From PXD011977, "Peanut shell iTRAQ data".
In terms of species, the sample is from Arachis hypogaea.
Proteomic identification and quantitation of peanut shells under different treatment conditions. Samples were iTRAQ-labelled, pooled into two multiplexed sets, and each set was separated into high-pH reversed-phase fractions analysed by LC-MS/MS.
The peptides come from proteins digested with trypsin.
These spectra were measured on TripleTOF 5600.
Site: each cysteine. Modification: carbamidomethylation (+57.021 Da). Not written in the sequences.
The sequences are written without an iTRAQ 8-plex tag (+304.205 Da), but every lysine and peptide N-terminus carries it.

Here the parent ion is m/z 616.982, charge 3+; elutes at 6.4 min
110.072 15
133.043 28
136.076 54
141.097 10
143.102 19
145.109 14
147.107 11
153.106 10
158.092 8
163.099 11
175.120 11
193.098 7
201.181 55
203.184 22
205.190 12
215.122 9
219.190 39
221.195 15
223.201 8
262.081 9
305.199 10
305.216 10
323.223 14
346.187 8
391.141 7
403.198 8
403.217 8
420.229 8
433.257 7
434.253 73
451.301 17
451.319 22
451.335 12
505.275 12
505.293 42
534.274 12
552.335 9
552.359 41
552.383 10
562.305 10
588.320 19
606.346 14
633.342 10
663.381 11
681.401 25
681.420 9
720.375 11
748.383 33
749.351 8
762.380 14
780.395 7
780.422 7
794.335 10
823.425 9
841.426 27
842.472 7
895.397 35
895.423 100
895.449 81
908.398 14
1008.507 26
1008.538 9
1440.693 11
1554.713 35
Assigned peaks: C(cam) immonium (133.043) | int. TSSD (391.141) | b1+ (434.253) | y1+ (451.319) | b2+ (505.293) | y2+ (552.359) | b3-H2O+ (588.320) | b3+ (606.346) | y3-H2O+ (663.381) | y3+ (681.401) | b5-H2O+ (762.380) | b5+ (780.395) | y4-H2O+ (823.425) | y4+ (841.426) | b6+ (895.423) | b7+ (1008.507)
Rank 1: EATSSDICETK
Estimated confidence: very high
Formula: C62[13C]14H129N19[15N]2O29S; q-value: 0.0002; Protein match: Subtilisin-like protease SBT1.4 (Ahy_A09g045403, A0A445BMB0); Protein positions: 653-663